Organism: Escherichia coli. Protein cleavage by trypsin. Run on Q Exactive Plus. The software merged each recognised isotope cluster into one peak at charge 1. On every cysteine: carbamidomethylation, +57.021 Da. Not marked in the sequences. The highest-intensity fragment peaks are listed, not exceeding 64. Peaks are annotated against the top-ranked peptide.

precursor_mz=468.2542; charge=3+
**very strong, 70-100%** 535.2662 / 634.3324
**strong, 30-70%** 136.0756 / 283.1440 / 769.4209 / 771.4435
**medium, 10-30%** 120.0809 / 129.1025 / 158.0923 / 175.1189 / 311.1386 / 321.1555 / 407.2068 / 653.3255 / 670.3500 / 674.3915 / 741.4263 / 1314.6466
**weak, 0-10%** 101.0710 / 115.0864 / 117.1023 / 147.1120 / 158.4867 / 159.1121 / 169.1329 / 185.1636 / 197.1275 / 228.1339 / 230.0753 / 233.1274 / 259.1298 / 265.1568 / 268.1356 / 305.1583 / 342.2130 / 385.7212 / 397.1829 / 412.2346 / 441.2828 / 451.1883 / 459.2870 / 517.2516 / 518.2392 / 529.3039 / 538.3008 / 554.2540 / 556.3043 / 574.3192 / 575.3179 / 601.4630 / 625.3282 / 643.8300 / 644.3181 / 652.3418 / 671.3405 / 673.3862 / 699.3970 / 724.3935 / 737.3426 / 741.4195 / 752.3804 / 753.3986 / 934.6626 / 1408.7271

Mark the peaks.
* 175.12 = y1+ +R
* 407.21 = y3+ +TM
* 535.27 = y4+ +Q
* 268.14 = y4++
* 634.33 = y5+ +V
* 342.21 = b4+
* 441.28 = b5+ +V
* 556.30 = b6+ +D
* 670.35 = b7+ +N
* 769.42 = b8+ +V
* 158.09 = y1-NH3+
* 517.25 = y4-H2O+
* 518.24 = y4-NH3+
* 259.13 = y4-H2O++
* 538.30 = b6-H2O+
* 652.34 = b7-H2O+
* 653.33 = b7-NH3+
* 741.43 = a8+
* 228.13 = internal VQ
* 230.08 = internal DN
* 101.07 = immonium Q

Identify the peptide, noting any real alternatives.
GGKVVDNVVQTMR
Probability: 0.99
Other contenders: none close

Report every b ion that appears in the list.
b4, b5, b6, b7 and b8.